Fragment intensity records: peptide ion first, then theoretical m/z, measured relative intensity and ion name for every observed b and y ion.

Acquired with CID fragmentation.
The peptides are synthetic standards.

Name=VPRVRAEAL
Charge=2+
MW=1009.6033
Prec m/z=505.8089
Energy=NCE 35
Mass|Relative intensity|Annotation
197.128|14|b2+
203.139|90|y2+
280.164|1|y5++
304.703|211|b5++
340.222|117|b6++
353.230|71|b3+
403.219|12|y4+
404.743|1000|b7++
407.748|186|y7++
440.262|443|b8++
452.298|18|b4+
456.275|341|y8++
559.320|48|y5+
608.399|30|b5+
658.388|242|y6+
679.436|5|b6+
808.479|6|b7+
814.489|13|y7+
879.516|20|b8+
911.542|9|y8+
END

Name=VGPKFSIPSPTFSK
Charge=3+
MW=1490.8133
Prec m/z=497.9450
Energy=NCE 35
Mass|Relative intensity|Annotation
147.113|1|y1+
157.097|5|b2+
234.145|1|y2+
254.150|3|b3+
290.160|17|y5++
308.676|14|b6++
333.676|3|y6++
365.218|135|b7++
381.213|2|y3+
382.203|1000|y7++
382.245|1000|b4+
413.745|24|b8++
438.745|5|y8++
457.261|35|b9++
482.261|8|y4+
529.313|1|b5+
556.311|2|b11++
579.314|62|y5+
616.345|113|b6+
629.845|1|b12++
666.346|27|y6+
668.369|10|y12++
673.361|3|b13++
696.880|2|y13++
729.429|631|b7+
763.398|243|y7+
913.514|5|b9+
END

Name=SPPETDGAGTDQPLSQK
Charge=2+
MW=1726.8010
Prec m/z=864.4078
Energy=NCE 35
Mass|Relative intensity|Annotation
275.171|22|y2+
282.145|12|b3+
362.203|136|y3+
411.187|64|b4+
475.287|23|y4+
487.251|2|y9++
512.235|59|b5+
551.280|6|y11++
572.340|584|y5+
627.262|313|b6+
659.318|14|y13++
684.284|95|b7+
700.399|272|y6+
723.839|2|y14++
755.321|341|b8+
772.365|1000|y15++
812.342|122|b9+
815.426|182|y7+
820.892|547|y16++
913.390|50|b10+
916.473|143|y8+
973.495|742|y9+
1028.417|376|b11+
1044.532|162|y10+
1101.553|771|y11+
1156.475|311|b12+
1216.580|266|y12+
1253.528|13|b13+
1317.628|299|y13+
1366.612|171|b14+
1446.671|64|y14+
1453.644|61|b15+
1543.724|526|y15+
1581.703|53|b16+
1640.776|1|y16+
END

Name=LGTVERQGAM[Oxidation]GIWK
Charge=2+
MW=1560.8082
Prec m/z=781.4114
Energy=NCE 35
Mass|Relative intensity|Annotation
272.160|29|b3+
333.192|530|y2+
371.229|14|b4+
421.230|15|b8++
446.276|53|y3+
456.749|12|b9++
500.271|57|b5+
503.298|157|y4+
530.266|36|b10++
531.779|32|y9++
558.777|130|b11++
596.301|55|y10++
615.319|87|b12++
645.835|64|y11++
650.333|91|y5+
656.373|204|b6+
696.359|106|y12++
708.359|271|b13++
721.370|84|y6+
724.869|75|y13++
784.431|20|b7+
841.453|64|b8+
906.450|54|y8+
912.490|208|b9+
1059.525|170|b10+
1062.551|182|y9+
1116.547|107|b11+
1191.594|64|y10+
1229.631|1000|b12+
1290.662|11|y11+
1391.710|3|y12+
1415.710|200|b13+
1448.731|3|y13+
END

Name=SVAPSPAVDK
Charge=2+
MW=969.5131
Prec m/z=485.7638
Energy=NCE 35
Mass|Relative intensity|Annotation
147.113|3|y1+
187.108|428|b2+
258.145|369|b3+
262.140|21|y2+
265.153|1|y5++
308.669|4|y6++
355.198|7|b4+
357.195|256|y7++
361.208|3|y3+
392.714|1000|y8++
432.245|1|y4+
442.230|14|b5+
442.248|14|y9++
529.298|20|y5+
539.282|1|b6+
610.320|2|b7+
616.330|25|y6+
709.388|20|b8+
713.383|992|y7+
784.420|882|y8+
824.415|6|b9+
END

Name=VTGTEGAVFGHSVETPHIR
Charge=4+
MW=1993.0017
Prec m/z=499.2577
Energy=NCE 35
Mass|Relative intensity|Annotation
175.119|2|y1+
201.123|56|b2+
208.459|1|y5+++
213.135|5|y3++
258.145|1|b3+
261.661|9|y4++
284.496|1|y7+++
288.203|3|y2+
312.185|19|y5++
359.193|10|b4+
359.193|10|y9+++
376.706|3|y6++
378.200|3|y10+++
425.262|4|y3+
426.240|3|y7++
427.223|14|y11+++
460.246|12|y12+++
483.925|23|y13+++
488.235|8|b5+
522.315|17|y4+
538.286|9|y9++
545.946|53|y15+++
566.797|21|y10++
572.275|6|b12++
579.629|30|y16+++
598.636|1000|y17+++
607.304|1|b18+++
616.294|3|b7+
621.809|10|b13++
623.362|11|y5+
640.331|57|y11++
686.331|7|b14++
689.865|41|y12++
715.362|2|b8+
725.383|15|y13++
736.854|2|b15++
752.405|14|y6+
753.894|70|y14++
785.381|1|b16++
818.416|42|y15++
851.473|1|y7+
853.910|1|b17++
862.430|1|b9+
868.939|3|y16++
919.452|1|b10+
938.505|2|y8+
1056.511|1|b11+
1075.564|1|y9+
1143.543|1|b12+
1371.654|1|b14+
END

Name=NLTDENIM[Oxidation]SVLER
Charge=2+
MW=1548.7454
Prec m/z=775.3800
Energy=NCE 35
Mass|Relative intensity|Annotation
228.134|27|b2+
304.162|119|y2+
329.182|65|b3+
417.246|403|y3+
432.236|46|y7++
444.209|52|b4+
489.258|26|y8++
516.314|120|y4+
573.251|142|b5+
603.346|350|y5+
611.293|119|y10++
661.816|491|y11++
687.294|107|b6+
718.359|381|y12++
750.381|456|y6+
800.378|228|b7+
863.466|234|y7+
947.414|176|b8+
977.508|1000|y8+
1034.446|38|b9+
1106.551|137|y9+
1133.514|132|b10+
1221.578|293|y10+
1246.598|109|b11+
1322.626|448|y11+
1375.641|57|b12+
1435.710|6|y12+
END

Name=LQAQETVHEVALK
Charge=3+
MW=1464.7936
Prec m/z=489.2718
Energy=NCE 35
Mass|Relative intensity|Annotation
147.113|2|y1+
166.121|3|y3++
242.150|99|b2+
260.197|2|y2+
280.176|1|y5++
313.187|11|b3+
331.234|5|y3+
348.706|16|y6++
398.240|4|y7++
430.302|6|y4+
441.246|3|b4+
448.764|17|y8++
454.235|5|b8++
513.285|18|y9++
518.757|3|b9++
559.345|9|y5+
568.291|28|b10++
570.288|3|b5+
577.314|38|y10++
603.809|26|b11++
612.833|1000|y11++
660.351|3|b12++
671.336|2|b6+
676.862|89|y12++
696.404|18|y6+
770.404|2|b7+
795.472|7|y7+
896.520|5|y8+
907.463|1|b8+
1025.563|6|y9+
1036.506|1|b9+
1153.621|1|y10+
1206.611|2|b11+
1224.658|1|y11+
END

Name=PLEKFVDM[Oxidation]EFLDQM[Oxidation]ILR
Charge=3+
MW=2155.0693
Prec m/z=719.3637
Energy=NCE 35
Mass|Relative intensity|Annotation
201.147|1|y3++
211.144|13|b2+
288.203|123|y2+
338.694|20|y5++
340.187|90|b3+
357.713|15|b6++
396.208|44|y6++
401.287|122|y3+
415.226|8|b7++
452.750|104|y7++
468.282|53|b4+
488.744|38|b8++
526.284|122|y8++
548.323|162|y4+
553.265|189|b9++
590.805|9|y9++
615.350|54|b5+
626.800|698|b10++
664.323|113|y10++
676.381|331|y5+
683.342|476|b11++
714.419|25|b6+
740.855|336|b12++
791.408|1000|y6+
804.884|112|b13++
829.445|132|b7+
878.402|210|b14++
904.492|673|y7+
908.952|78|y14++
934.944|340|b15++
973.474|353|y15++
976.481|70|b8+
1030.016|80|y16++
1051.560|112|y8+
1105.523|156|b9+
1180.603|25|y9+
1252.592|117|b10+
1327.638|15|y10+
1365.676|59|b11+
1480.703|15|b12+
1608.761|5|b13+
1688.802|3|y13+
END

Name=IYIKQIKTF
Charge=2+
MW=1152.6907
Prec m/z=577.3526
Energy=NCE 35
Mass|Relative intensity|Annotation
166.086|54|y1+
267.134|287|y2+
277.155|588|b2+
382.737|39|y6++
390.239|124|b3+
395.229|259|y3+
439.279|342|y7++
444.289|76|b7++
494.813|1000|b8++
508.313|66|y4+
518.334|23|b4+
520.811|368|y8++
636.372|153|y5+
646.392|89|b5+
759.476|556|b6+
764.466|285|y6+
877.551|389|y7+
887.571|665|b7+
988.619|66|b8+
1040.614|28|y8+
END

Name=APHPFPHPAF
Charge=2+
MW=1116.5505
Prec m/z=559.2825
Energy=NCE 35
Mass|Relative intensity|Annotation
166.086|8|y1+
169.097|10|b2+
237.123|6|y2+
284.648|2|y5++
306.156|23|b3+
324.169|2|b6++
334.176|76|y3+
358.182|6|y6++
392.698|121|b7++
403.209|7|b4+
406.708|28|y7++
441.224|11|b8++
471.235|6|y4+
475.238|1000|y8++
476.743|81|b9++
523.764|13|y9++
550.277|149|b5+
568.288|14|y5+
647.330|9|b6+
715.356|12|y6+
784.389|60|b7+
812.409|85|y7+
881.442|1|b8+
949.468|7|y8+
952.479|8|b9+
1046.521|1|y9+
END

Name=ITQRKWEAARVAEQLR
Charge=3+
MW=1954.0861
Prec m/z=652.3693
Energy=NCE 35
Mass|Relative intensity|Annotation
215.139|10|b2+
250.153|6|b4++
273.156|3|y4++
288.203|22|y2+
314.200|3|b5++
343.198|5|b3+
358.208|1|y6++
407.240|16|b6++
416.262|221|y3+
436.259|20|y7++
471.761|35|b7++
471.778|35|y8++
499.299|74|b4+
507.280|1000|b8++
507.296|1000|y9++
542.799|24|b9++
545.304|67|y4+
571.817|87|y10++
616.341|211|y5+
620.849|127|b10++
627.394|78|b5+
664.857|161|y11++
670.383|28|b11++
705.902|58|b12++
715.410|335|y6+
728.905|470|y12++
770.423|625|b13++
806.955|22|y13++
813.473|53|b6+
834.452|418|b14++
871.511|21|y7+
890.995|471|b15++
921.508|4|y15++
942.516|418|b7+
942.548|418|y8+
1013.553|21|b8+
1013.585|21|y9+
1084.590|18|b9+
1142.628|2|y10+
1240.691|1|b10+
1339.759|1|b11+
1410.796|1|b12+
END

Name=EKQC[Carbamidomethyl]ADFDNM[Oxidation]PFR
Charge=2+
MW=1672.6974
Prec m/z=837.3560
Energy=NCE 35
Mass|Relative intensity|Annotation
258.145|24|b2+
322.187|30|y2+
386.203|89|b3+
398.176|7|y6++
419.240|532|y3+
440.187|17|b7++
497.700|68|b8++
529.224|63|y8++
546.234|47|b4+
566.276|158|y4+
617.271|120|b5+
628.240|9|b10++
644.758|26|y10++
676.766|31|b11++
680.318|1000|y5+
708.787|113|y11++
732.298|461|b6+
750.300|29|b12++
795.345|446|y6+
879.367|140|b7+
942.414|976|y7+
994.393|737|b8+
1057.441|475|y8+
1108.436|68|b9+
1128.478|344|y9+
1255.472|158|b10+
1288.509|546|y10+
1352.525|88|b11+
1416.567|181|y11+
1499.593|36|b12+
END

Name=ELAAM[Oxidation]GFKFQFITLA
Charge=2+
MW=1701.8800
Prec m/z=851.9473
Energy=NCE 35
Mass|Relative intensity|Annotation
304.187|85|y3+
314.171|6|b3+
385.208|8|b4+
417.271|38|y4+
432.718|2|b8++
484.284|3|y8++
506.252|6|b9++
532.244|35|b5+
564.339|55|y5+
570.281|10|b10++
586.329|25|y10++
589.265|11|b6+
643.816|117|b11++
692.398|121|y6+
695.365|70|y12++
700.358|239|b12++
730.884|24|y13++
736.333|205|b7+
750.881|1000|b13++
787.426|40|y14++
807.423|705|b14++
839.466|26|y7+
864.428|49|b8+
967.561|62|y8+
1011.497|51|b9+
1114.630|14|y9+
1139.555|101|b10+
1171.651|62|y10+
1286.624|84|b11+
1318.686|16|y11+
1389.724|10|y12+
1399.708|305|b12+
1460.761|7|y13+
1500.755|35|b13+
END